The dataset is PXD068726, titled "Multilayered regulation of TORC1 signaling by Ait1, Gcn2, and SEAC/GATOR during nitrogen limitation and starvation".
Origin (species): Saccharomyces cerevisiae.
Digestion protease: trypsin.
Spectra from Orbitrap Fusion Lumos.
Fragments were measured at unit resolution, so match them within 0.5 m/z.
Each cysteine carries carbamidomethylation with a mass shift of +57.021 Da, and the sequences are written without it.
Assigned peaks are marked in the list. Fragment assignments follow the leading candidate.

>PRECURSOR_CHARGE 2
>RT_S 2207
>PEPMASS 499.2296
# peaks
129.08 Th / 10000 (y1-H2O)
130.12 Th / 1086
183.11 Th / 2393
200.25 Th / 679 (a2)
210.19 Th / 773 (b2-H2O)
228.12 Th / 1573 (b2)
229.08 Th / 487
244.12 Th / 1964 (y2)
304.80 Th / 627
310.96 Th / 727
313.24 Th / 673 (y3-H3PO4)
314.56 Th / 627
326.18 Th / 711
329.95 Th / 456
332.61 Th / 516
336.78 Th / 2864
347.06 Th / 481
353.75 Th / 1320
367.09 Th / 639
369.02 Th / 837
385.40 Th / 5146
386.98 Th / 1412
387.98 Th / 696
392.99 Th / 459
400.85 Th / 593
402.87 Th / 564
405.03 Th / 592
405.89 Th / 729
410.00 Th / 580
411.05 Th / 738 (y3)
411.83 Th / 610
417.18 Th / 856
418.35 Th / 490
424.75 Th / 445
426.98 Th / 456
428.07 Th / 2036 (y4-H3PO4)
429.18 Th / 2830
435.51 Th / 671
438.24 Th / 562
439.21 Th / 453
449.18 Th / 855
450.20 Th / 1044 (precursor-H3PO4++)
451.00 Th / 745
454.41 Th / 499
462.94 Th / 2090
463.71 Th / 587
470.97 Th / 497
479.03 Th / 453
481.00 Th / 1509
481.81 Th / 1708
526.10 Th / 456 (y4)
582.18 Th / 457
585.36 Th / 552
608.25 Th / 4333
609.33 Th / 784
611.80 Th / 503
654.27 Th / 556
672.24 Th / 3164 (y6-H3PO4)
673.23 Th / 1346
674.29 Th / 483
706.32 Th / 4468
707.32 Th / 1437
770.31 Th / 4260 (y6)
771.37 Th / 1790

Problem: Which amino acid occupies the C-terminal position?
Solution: It is lysine (K).

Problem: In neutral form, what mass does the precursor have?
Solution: The m/z less the proton mass (1.00728), all multiplied by 2, is 996.445 Da.

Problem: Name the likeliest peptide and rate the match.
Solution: {"KVPM(ox)DS(ph)PK": "99%"}

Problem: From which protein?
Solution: Myosin tail region-interacting protein MTI1 (BBC1, P47068), residues 153 to 160.

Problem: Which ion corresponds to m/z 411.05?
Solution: m/z 411.05 is y3: the last 3 residues (SPK), charge 1+.

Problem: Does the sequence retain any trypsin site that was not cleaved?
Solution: Missed cleavage count: 1; located after K1.